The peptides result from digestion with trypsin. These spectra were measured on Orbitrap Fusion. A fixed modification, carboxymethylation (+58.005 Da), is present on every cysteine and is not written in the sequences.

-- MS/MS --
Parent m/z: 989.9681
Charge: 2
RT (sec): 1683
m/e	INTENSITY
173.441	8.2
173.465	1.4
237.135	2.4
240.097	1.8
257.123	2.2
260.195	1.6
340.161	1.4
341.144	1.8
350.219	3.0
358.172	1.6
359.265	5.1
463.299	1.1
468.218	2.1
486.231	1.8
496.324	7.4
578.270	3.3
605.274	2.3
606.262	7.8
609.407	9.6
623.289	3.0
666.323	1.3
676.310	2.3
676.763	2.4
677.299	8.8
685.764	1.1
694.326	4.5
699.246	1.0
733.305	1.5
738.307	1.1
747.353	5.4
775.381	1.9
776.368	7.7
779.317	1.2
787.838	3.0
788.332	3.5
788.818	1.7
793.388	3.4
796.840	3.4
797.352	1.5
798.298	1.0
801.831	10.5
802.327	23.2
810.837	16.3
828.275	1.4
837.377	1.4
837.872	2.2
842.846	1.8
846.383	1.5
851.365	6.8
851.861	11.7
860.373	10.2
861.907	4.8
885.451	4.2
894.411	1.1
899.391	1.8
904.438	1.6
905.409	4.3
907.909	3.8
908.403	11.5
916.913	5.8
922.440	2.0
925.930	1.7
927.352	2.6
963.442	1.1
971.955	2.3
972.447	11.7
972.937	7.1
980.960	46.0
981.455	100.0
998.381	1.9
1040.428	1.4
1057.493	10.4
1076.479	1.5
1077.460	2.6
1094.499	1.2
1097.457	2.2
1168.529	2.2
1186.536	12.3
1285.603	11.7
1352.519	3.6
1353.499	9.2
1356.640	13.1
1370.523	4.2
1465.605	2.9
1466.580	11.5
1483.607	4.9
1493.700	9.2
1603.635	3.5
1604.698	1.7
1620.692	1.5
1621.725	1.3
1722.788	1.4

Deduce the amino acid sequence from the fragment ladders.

Precursor m/z = 989.9681, charge = 2+, neutral mass = 1977.922 Da.

y-ion series, C-terminus onward, starting at 19.018 (water plus a proton):
y2 260.195: +241.177 = perhaps K + L/I (order unknown)
y3 359.265: +99.070 = V
y4 496.324: +137.059 = H
y5 609.407: +113.083 = L/I
y7 885.451: +276.044 = perhaps C(+58.01) + D (order unknown)
y9 1057.493: +172.042 = perhaps D + G (order unknown)
y10 1186.536: +129.043 = E
y11 1285.603: +99.067 = V
y12 1356.640: +71.037 = A
y13 1493.700: +137.060 = H
y15 1722.788: +229.088 = perhaps D + N, or Q + T (order unknown)
Subtract the last y ion from the whole peptide (MH+): 256.14 = perhaps K + Q (order unknown)

Starting from a proton (1.007), the b series reads from the N-terminus:
b2 257.123: +256.116 = a mass that would fit Q + Q
b3 358.172: +101.049 = T
b4 486.231: +128.059 = Q
b5 623.289: +137.058 = H
b6 694.326: +71.037 = A
b7 793.388: +99.062 = V
b8 922.440: +129.052 = E
b(n) 1370.523: +448.083 = an unassigned stretch
b(n) 1483.607: +113.084 = L/I

Partial sequence: <256.116>TQHAVE<172.042><276.044>LHV<241.177>. Leu and Ile weigh the same, so both are written L.

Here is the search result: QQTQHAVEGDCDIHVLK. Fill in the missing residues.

Gap 256.116 -> QQ (256.117)
Gap 172.042 -> GD (172.048)
Gap 276.044 -> C[+58.0055]D (276.042)
Gap 241.177 -> LK (241.179)
Calculated mass 1977.921 Da; observed 1977.922 Da.

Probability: 99%
Assignments: 237.135 int(HV), 240.097 b2-NH3, 257.123 b2, 260.195 y2, 340.161 b3-H2O, 341.144 b3-NH3, 350.219 int(IHV), 358.172 b3, 359.265 y3, 463.299 int(IHVL), 468.218 b4-H2O, 486.231 b4, 496.324 y4, 605.274 b5-H2O, 606.262 b5-NH3, 609.407 y5, 623.289 b5, 676.310 b6-H2O, 676.763 b12-H2O 2+, 677.299 b6-NH3, 685.764 b12 2+, 694.326 b6, 733.305 b13-H2O 2+, 747.353 y13 2+, 775.381 b7-H2O, 776.368 b7-NH3, 793.388 b7, 801.831 b14-H2O 2+, 802.327 b14-NH3 2+, 810.837 b14 2+, 851.365 b15-H2O 2+, 851.861 b15-NH3 2+, 860.373 b15 2+, 861.907 y15 2+, 885.451 y7, 905.409 b8-NH3, 907.909 b16-H2O 2+, 908.403 b16-NH3 2+, 916.913 b16 2+, 922.440 b8, 925.930 y16 2+, 980.960 precursor-H2O 2+, 981.455 precursor-NH3 2+, 1057.493 y9, 1076.479 b10-H2O, 1077.460 b10-NH3, 1168.529 y10-H2O, 1186.536 y10, 1285.603 y11, 1352.519 b12-H2O, 1353.499 b12-NH3, 1356.640 y12, 1370.523 b12, 1465.605 b13-H2O, 1466.580 b13-NH3, 1483.607 b13, 1493.700 y13, 1603.635 b14-NH3, 1722.788 y15